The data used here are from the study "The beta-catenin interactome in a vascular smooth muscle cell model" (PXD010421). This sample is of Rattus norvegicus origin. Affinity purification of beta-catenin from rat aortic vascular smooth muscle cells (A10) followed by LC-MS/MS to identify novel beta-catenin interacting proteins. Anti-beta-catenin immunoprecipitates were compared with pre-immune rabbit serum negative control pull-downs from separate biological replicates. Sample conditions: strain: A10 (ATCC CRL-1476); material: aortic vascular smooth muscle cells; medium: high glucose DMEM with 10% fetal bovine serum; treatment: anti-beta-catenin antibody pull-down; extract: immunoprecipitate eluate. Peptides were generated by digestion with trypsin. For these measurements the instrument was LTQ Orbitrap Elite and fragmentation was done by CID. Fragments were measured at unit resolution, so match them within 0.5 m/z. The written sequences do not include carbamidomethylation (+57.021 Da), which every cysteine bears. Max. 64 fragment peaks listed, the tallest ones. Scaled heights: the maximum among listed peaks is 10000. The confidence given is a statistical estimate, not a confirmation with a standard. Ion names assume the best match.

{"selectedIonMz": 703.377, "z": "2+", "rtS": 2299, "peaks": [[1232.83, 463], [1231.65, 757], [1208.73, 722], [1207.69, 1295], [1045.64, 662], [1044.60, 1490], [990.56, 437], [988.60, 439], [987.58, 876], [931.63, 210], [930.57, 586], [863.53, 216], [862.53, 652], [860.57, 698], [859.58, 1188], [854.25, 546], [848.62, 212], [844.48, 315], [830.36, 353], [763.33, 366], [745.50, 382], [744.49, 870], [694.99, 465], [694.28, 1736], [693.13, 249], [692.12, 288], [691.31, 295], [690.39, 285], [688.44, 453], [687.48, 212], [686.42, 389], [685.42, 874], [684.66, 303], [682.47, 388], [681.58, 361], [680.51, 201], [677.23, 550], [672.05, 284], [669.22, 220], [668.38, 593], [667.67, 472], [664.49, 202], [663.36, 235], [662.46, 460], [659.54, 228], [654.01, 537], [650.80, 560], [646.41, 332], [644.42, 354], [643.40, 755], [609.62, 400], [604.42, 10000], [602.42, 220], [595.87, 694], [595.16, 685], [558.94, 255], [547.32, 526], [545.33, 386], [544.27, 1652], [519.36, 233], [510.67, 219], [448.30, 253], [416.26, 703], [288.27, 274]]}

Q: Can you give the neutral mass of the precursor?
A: By the relation M = (m/z − 1.00728) × 2, M is 1404.739 Da.

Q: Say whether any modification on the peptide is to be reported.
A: None.

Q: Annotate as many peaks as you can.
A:
288.27  y2
416.26  y3
448.30  a5
519.36  a6
544.27  y4
545.33  y4 M+1
547.32  b6
604.42  y11^2
643.40  y5
662.46  b7
663.36  b7 M+1
694.28  precursor-H2O^2
744.49  y6
763.33  b8
844.48  b9-H2O
859.58  y7
860.57  y7 M+1
862.53  b9
863.53  b9 M+1
930.57  y8
931.63  y8 M+1
987.58  y9
988.60  y9 M+1
990.56  b10
1044.60  y10
1045.64  y10 M+1
1207.69  y11
1208.73  y11 M+1
1231.65  b12
1232.83  b12 M+1

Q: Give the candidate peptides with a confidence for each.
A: VVYGGADTVQQIR (99%)

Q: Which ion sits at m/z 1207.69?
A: The ion at m/z 1207.69 is y11, corresponding to the last 11 residues (YGGADTVQQIR), charge 1+.

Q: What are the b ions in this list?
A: b6, b7, b8, b9, b10 and b12.

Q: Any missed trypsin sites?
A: The peptide contains none.

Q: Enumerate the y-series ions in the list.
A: y2, y3, y4, y5, y6, y7, y8, y9, y10 and y11.